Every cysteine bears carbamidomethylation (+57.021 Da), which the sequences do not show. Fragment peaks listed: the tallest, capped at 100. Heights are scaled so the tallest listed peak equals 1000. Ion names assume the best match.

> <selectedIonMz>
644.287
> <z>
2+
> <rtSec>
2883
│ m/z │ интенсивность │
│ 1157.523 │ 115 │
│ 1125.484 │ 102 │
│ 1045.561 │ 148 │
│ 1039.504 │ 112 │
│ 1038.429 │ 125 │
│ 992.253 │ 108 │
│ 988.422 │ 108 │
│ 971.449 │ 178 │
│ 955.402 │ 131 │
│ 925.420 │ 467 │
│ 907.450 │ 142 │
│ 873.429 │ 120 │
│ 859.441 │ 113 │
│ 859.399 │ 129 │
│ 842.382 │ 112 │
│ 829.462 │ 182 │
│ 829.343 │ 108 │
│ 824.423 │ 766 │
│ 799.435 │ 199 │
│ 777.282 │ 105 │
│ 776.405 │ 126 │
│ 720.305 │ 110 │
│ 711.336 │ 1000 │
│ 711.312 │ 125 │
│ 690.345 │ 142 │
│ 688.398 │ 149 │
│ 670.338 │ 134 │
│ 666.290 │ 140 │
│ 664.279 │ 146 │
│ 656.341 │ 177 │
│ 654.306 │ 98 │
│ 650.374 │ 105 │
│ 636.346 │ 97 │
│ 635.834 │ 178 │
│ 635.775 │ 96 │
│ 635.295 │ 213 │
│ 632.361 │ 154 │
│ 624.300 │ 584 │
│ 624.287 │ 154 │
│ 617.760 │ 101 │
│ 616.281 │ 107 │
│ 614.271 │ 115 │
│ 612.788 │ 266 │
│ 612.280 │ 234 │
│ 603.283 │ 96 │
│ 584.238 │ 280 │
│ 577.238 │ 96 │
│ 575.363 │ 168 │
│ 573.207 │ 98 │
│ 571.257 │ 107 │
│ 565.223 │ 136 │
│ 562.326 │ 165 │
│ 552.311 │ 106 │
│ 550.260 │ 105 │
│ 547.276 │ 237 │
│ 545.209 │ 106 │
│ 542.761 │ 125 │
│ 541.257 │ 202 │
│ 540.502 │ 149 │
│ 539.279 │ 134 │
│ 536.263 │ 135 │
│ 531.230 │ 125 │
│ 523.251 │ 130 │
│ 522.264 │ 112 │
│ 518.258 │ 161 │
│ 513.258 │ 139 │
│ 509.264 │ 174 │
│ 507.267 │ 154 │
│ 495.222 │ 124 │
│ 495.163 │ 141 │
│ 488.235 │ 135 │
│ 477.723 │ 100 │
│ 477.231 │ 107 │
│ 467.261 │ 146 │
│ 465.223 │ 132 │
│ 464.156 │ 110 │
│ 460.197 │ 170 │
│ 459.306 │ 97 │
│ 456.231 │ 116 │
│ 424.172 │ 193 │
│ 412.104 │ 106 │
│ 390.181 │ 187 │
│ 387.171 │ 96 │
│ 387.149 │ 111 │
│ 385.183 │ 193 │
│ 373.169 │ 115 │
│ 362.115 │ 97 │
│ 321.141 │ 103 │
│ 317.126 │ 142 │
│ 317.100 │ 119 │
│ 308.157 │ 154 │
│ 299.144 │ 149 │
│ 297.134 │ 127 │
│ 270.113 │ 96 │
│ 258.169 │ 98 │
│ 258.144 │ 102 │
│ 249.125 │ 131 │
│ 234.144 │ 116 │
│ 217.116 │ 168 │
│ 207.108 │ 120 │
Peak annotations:
234.144  y2
477.231  y4
624.300  y5
711.336  y6
824.423  y7
971.449  y8
550.260  y9^2
317.126  b3
464.156  b4
577.238  b5
664.279  b6
217.116  y2-17
460.197  y4-17
907.450  y8-64
477.723  y8-17^2
518.258  y9-64^2
541.257  y9-18^2
635.295  p-18^2
635.775  p-17^2
Peptide matches:
  MGQM[+15.9949]LSFQDSK	almost certain, 99%
Modifications: oxidation on M4
Molecular formula: C53H86N14O19S2
Calculated monoisotopic mass: 1286.5635 Da
Precursor neutral mass: 1286.559 Da
Order not fixed by the main ion series: M1-G2, Q8-D9, S10-K11

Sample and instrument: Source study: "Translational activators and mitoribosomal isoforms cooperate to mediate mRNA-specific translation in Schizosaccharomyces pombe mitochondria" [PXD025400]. Material from Schizosaccharomyces pombe 927 was analysed. Sample details: material: mitochondria; extract: anti-cMyc immunoprecipitate. The peptides result from digestion with trypsin. Measurements were performed with timsTOF Pro as the instrument.